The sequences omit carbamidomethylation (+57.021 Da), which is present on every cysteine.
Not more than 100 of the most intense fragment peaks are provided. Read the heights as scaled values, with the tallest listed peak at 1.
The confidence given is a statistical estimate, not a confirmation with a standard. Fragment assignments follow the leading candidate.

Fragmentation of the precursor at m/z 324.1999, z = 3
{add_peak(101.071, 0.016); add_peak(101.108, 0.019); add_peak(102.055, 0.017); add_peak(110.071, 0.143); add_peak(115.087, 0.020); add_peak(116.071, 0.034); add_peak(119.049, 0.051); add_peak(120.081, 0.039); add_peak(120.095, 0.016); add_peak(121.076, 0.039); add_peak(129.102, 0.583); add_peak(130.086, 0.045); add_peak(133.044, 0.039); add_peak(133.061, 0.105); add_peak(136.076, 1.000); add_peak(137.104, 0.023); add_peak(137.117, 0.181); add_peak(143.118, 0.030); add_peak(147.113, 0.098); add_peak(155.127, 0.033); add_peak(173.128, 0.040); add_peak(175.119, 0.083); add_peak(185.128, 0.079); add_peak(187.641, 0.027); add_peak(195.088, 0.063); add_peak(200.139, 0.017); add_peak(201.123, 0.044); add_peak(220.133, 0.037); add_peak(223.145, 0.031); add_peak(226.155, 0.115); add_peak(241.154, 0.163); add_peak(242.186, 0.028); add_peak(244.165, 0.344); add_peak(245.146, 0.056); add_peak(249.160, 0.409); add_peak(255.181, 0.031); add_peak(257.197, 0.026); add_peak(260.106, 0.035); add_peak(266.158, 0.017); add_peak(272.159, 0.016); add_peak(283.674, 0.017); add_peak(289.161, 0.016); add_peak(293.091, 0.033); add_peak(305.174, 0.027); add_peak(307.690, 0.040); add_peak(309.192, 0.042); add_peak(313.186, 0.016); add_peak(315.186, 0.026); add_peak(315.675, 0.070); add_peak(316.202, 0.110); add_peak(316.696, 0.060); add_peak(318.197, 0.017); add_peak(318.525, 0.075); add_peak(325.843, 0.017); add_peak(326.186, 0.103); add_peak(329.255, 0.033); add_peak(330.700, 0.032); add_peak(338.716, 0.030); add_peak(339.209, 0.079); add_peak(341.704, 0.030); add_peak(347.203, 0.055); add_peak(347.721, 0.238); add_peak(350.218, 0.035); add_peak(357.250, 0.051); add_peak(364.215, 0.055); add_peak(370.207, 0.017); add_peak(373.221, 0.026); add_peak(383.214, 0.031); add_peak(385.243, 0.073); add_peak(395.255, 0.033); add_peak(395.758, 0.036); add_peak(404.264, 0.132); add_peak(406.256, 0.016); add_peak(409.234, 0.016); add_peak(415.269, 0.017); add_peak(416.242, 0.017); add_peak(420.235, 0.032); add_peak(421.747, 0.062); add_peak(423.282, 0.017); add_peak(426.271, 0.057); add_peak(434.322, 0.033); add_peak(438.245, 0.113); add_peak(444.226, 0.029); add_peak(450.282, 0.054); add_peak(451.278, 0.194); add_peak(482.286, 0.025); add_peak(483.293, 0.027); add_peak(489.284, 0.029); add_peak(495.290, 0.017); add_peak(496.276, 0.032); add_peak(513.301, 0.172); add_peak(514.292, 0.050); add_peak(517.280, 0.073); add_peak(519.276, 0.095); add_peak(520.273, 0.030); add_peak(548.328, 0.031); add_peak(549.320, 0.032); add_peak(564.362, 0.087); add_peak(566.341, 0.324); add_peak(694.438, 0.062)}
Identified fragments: 147.113 -> y1 +K, 244.165 -> y2 +P, 438.245 -> y4 +GH, 566.341 -> y5 +K, 283.674 -> y5^2, 694.438 -> y6 +K, 347.721 -> y6^2, 404.264 -> y7^2 +I, 364.215 -> b6^2, 129.102 -> y1-18, 130.086 -> y1-17, 226.155 -> y2-18, 420.235 -> y4-18, 549.320 -> y5-17, 339.209 -> y6-17^2, 249.160 -> a2, 318.197 -> precursor-18^3, 318.525 -> precursor-17^3, 195.088 -> int GH, 242.186 -> int IK, 257.197 -> int KK, 451.278 -> int KKGH, 101.108 -> K immonium, 110.071 -> H immonium, 136.076 -> Y immonium
Rank 1: YIKKGHPK
Probability: 99%
Mods: none
Molecular formula: C46H75N13O10
Theoretical neutral mass: 969.5760 Da
Mass error: +1.9 ppm
Matched intensity: 56%
Bonds covered: 6 of 7
From protein: Core histone macro-H2A.1 (MACROH2A1, O75367)
Taxon: Homo sapiens
Observed mass: 969.578 Da

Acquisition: The sample originates from Homo sapiens. Proteolysis: trypsin. MS/MS fragmentation: HCD.